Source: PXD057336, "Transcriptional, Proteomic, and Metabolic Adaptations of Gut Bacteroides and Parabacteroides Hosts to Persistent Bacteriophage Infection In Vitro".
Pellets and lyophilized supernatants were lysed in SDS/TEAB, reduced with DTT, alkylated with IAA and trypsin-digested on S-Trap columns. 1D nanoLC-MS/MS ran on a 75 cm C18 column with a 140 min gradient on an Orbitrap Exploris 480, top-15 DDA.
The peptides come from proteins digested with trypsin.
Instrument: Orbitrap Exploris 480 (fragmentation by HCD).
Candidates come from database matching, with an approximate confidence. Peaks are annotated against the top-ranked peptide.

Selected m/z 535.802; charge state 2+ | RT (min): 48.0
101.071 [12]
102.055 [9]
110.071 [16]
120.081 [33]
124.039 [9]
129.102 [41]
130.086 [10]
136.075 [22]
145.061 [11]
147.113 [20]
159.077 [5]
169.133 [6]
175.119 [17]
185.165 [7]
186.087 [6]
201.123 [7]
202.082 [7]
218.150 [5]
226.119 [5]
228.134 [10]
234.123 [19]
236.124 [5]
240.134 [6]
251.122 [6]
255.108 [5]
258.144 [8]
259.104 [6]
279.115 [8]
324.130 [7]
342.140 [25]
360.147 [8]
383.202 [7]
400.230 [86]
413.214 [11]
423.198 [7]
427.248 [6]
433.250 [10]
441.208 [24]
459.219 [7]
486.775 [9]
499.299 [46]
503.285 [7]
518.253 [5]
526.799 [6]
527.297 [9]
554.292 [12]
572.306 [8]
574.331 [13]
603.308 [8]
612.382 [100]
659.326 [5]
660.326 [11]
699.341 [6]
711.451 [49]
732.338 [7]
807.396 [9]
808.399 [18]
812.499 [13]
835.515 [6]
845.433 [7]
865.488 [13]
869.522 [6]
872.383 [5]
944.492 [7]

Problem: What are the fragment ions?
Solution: y1 +R at 175.12, y4 +PAG at 400.23, y5 +V at 499.30, y6 +L at 612.38, y7 +V at 711.45, y8 +T at 812.50, y9 +G at 869.52, b2 +SG at 145.06, b3 +G at 202.08, b4 +G at 259.10, b6 +TV at 459.22, b7 +L at 572.31, y4-NH3 at 383.20, b5-H2O at 342.14, b6-H2O at 441.21, b7-H2O at 554.29, precursor-H2O^2 at 526.80, int GT at 159.08, int TV at 201.12, int PAG at 226.12, int GTV-H2O at 240.13, int GTV at 258.14

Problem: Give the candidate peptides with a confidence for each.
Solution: {"SGGGTVLVPAGR": "firm"}

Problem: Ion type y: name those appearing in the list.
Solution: y1, y4, y5, y6, y7, y8 and y9.

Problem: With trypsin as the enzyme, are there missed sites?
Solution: None present.

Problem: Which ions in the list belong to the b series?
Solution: b2, b3, b4, b6 and b7.